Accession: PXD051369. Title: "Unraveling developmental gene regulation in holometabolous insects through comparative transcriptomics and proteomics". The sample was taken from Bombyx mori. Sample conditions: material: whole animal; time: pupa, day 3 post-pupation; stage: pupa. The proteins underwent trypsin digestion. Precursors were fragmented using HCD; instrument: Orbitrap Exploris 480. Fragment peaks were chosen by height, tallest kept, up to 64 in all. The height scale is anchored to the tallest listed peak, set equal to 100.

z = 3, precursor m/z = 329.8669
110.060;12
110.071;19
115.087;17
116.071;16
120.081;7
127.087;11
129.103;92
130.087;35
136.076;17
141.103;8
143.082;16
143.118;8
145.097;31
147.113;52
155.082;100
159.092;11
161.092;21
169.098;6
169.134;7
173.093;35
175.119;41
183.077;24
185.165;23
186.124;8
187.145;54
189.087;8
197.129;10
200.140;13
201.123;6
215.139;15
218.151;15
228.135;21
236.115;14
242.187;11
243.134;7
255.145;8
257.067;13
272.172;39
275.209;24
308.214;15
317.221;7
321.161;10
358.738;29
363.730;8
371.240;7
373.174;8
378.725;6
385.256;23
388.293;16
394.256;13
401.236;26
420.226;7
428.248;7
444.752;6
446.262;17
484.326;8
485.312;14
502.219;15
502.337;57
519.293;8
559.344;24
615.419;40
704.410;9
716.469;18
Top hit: EAATLNLKK
Confidence in the match: 99%
Modified residues: none; Chemical formula: C43H78N12O14; Monoisotopic mass: 986.5760 Da; Cleavages seen: 7 of 8; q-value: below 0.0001; Neutral mass: 986.579 Da; Residues whose order the peaks leave open: E1-A2
What each peak is:
147.113	y1
275.209	y2
388.293	y3
502.337	y4
615.419	y5
308.214	y5(2+)
716.469	y6
358.738	y6(2+)
394.256	y7(2+)
373.174	b4
129.103	y1-18
130.087	y1-17
484.326	y4-18
485.312	y4-17
385.256	y7-18(2+)
183.077	b2-18
173.093	a2